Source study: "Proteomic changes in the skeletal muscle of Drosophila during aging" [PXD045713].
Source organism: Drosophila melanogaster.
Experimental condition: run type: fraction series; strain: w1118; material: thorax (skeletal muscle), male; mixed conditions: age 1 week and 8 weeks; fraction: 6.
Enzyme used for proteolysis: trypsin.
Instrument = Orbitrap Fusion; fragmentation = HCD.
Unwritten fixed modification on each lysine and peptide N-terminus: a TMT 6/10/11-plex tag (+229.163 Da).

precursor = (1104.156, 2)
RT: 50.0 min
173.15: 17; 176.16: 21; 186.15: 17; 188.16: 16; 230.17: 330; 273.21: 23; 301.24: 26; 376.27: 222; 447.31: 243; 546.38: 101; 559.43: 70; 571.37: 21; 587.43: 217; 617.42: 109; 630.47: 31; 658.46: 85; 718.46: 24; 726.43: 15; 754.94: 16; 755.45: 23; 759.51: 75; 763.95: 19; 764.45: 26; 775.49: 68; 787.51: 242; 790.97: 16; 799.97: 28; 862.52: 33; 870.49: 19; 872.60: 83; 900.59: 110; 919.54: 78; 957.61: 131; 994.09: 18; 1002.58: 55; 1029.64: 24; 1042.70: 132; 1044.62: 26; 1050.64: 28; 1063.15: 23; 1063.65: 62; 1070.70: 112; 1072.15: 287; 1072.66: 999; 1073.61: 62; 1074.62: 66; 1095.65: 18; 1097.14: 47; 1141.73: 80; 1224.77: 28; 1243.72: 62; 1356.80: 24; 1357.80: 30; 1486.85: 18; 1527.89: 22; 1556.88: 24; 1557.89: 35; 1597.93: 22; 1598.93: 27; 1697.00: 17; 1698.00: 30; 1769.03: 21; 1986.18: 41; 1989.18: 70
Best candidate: KAEIGIAM(ox)GSGTAVAK
Conf.: firm
Modifications: oxidation on M8
Molecular formula: C88[13C]12H174N21[15N]3O28S
Calculated mass: 2206.2964 Da
Matched intensity: 66%
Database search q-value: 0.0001
Protein match: Calcium-transporting ATPase sarcoplasmic/endoplasmic reticulum type (SERCA, P22700)
Species: Drosophila melanogaster
Measured neutral mass: 2206.297 Da
Residues the ladder does not order: none
Matched peaks:
230.17 intact tag
376.27 y1+
447.31 y2+
546.38 y3+
559.43 a1+
587.43 b1+
617.42 y4+
630.47 a2+
658.46 b2+
718.46 y5+
759.51 a3+
775.49 y6+
787.51 b3+
862.52 y7+
872.60 a4+
900.59 b4+
919.54 y8+
957.61 b5+
1002.58 y9-CH4SO+
1042.70 a6+
1070.70 b6+
1072.15 parent-CH4SO++
1073.61 y10-CH4SO+
1074.62 y10-CH4SO+ iso1
1095.65 parent-NH3++
1141.73 b7+
1224.77 b8-CH4SO+
1243.72 y12-CH4SO+
1356.80 y13-CH4SO+
1357.80 y13-CH4SO+ iso1
1556.88 y15-CH4SO+
1557.89 y15-CH4SO+ iso1
1597.93 b13-CH4SO+
1598.93 b13-CH4SO+ iso1
1697.00 b14-CH4SO+
1698.00 b14-CH4SO+ iso1